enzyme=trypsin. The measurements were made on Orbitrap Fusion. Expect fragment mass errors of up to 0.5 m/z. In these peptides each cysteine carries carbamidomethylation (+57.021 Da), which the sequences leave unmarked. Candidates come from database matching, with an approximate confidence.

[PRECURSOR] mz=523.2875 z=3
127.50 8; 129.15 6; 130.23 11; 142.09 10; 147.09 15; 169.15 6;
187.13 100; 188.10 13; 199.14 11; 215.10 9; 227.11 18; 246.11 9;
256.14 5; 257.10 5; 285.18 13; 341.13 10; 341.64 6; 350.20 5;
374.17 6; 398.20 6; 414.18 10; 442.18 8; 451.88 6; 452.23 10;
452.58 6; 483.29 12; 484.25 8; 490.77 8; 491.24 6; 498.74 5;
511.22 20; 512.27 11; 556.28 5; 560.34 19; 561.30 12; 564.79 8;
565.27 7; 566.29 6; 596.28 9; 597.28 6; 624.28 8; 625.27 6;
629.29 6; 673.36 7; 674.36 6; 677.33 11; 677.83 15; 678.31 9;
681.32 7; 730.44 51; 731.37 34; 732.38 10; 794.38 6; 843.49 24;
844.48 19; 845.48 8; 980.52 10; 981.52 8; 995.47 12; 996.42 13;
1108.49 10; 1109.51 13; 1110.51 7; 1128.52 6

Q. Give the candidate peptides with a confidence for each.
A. DVPEFHLGLGSGLVK (confident)

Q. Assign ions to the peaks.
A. 129.15 = y1-18 | 147.09 = y1 | 187.13 = a2 | 215.10 = b2 | 246.11 = y2 | 398.20 = y4-18 | 452.23 = y13^3 | 490.77 = y10^2 | 560.34 = y6 | 596.28 = b12-18^2 | 673.36 = y7 | 677.83 = y13^2 | 730.44 = y8 | 843.49 = y9 | 980.52 = y10

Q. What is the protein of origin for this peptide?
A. Tetratricopeptide TPR_2 (Tery_3239, Q10ZH0), residues 102 to 116.

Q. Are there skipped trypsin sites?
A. Zero missed sites.